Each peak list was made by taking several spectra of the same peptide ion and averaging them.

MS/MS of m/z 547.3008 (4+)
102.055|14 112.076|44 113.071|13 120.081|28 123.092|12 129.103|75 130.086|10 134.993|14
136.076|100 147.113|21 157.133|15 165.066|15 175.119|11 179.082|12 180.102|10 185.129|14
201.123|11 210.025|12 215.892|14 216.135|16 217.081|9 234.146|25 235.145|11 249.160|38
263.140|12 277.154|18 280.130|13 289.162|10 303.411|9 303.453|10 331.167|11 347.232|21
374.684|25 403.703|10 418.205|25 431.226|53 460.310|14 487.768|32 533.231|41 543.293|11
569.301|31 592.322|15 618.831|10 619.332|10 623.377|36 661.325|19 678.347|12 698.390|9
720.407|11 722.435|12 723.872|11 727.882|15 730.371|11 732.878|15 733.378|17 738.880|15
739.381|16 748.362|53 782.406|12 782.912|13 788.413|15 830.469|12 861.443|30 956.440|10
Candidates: {"AFNEALPLTGVVLTKVDGDAR": 0.85, "something unlisted": 0.15}
Mods: none; Intensity explained: 15%; Residues the ladder does not order: A1-V12, T14-D17, G18-A20
Peak assignments:
y1	175.12
y4	418.21
y8	861.44
y8++	431.23
y9++	487.77
imm. E	102.06
imm. F	120.08

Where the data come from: Source organism: Escherichia coli. Tandem mass spectra were obtained by HCD.